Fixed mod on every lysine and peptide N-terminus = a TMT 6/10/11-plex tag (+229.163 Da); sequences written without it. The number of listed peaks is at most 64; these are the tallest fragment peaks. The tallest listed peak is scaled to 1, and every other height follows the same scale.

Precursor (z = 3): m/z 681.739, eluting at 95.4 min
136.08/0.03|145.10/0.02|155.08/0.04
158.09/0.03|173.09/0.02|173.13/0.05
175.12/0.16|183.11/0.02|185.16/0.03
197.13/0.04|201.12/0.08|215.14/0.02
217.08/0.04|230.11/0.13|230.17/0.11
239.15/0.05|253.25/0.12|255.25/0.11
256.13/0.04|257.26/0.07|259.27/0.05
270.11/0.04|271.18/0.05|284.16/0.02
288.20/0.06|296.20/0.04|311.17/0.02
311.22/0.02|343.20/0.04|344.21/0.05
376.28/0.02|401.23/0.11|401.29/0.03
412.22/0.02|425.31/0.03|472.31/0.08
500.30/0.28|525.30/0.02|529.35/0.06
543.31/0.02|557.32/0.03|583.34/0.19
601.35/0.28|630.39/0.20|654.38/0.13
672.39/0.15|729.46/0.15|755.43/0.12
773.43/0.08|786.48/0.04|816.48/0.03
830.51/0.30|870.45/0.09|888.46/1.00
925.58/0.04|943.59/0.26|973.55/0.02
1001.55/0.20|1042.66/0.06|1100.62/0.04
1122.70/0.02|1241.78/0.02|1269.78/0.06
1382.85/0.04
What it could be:
1. NGVTATDLVLTVTQILR (confidence 0.99)
Mods: only the fixed ones
Formula: C87[13C]4H160N23[15N]O28
Theoretical neutral mass: 2042.1938 Da
Explained intensity: 82%
Residues the ladder does not order: none
Marked peaks: int(TA-CO) at 145.10; int(TA-H2O) at 155.08; y1-NH3 at 158.09; int(TA) at 173.09; int(VT-CO) at 173.13; y1 at 175.12; int(VT-H2O) at 183.11; int(LT-H2O) at 197.13; int(VT) at 201.12; int(LT) at 215.14; int(TD) at 217.08; int(TQ) at 230.11; intact tag at 230.17; y2-NH3 at 271.18; y2 at 288.20; int(TQI) at 343.20; b1 at 344.21; b2 at 401.23; y3 at 401.29; b3 at 500.30; y4 at 529.35; b4-H2O at 583.34; b4 at 601.35; y5 at 630.39; b5-H2O at 654.38; b5 at 672.39; y6 at 729.46; b6-H2O at 755.43; b6 at 773.43; y7 at 830.51; b7-H2O at 870.45; b7 at 888.46; y8-H2O at 925.58; y8 at 943.59; a8 at 973.55; b8 at 1001.55; y9 at 1042.66; b9 at 1100.62

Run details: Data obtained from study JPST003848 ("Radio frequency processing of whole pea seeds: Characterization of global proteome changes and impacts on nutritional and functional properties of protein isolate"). Material from Lathyrus oleraceus subsp. oleraceus was analysed. The sample: material: seed protein isolate. The proteins underwent trypsin digestion. Note that the instrument was Q Exactive.